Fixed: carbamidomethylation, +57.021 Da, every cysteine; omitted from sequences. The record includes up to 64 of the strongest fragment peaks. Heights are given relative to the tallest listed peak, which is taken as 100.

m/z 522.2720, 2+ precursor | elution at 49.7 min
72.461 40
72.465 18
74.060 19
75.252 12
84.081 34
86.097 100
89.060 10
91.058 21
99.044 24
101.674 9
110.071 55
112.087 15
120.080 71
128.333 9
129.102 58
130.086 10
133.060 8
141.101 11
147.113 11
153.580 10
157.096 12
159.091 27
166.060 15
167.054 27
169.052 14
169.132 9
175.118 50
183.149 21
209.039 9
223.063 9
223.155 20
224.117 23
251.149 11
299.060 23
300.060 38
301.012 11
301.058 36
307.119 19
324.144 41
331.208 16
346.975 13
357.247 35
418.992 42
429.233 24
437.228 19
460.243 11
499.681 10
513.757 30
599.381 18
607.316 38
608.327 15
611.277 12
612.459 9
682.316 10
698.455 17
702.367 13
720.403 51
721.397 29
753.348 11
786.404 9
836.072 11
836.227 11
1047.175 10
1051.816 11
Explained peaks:
y1 +R 175.118
y3 +GV 331.208
y5 +FE 607.316
y6 +I 720.403
y7 2+ +H 429.233
b2 +WH 324.144
b3 +I 437.228
precursor-NH3 2+ 513.757
immonium L/I 86.097
immonium H 110.071
immonium R-NH3 112.087
immonium F 120.080
immonium W 159.091
Peptide call: WHIFEGVR (confidence 99%)
Mods: none | Calculated mass: 1042.5348 Da | Mass error: -5.2 ppm | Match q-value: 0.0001 | Protein: Putative Efflux transporter, membrane fusion protein (NITMOv2_4292, A0A0K2GIH5) | Taxon: Nitrospira moscoviensis | Measured neutral mass: 1042.529 Da

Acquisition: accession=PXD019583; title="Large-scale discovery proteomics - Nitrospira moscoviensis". Taxonomy: Nitrospira moscoviensis. Recorded for this sample: run type: fraction series; strain: M-1; genome: NZ_CP011801.1; material: cells; medium: NOB mineral salts medium with nitrite; setting: membrane bioreactor, steady state; extract: soluble protein fraction, high pH reversed-phase fractionated; fraction: high pH fraction 7. Digest: trypsin. Measurements were performed with Q Exactive as the instrument.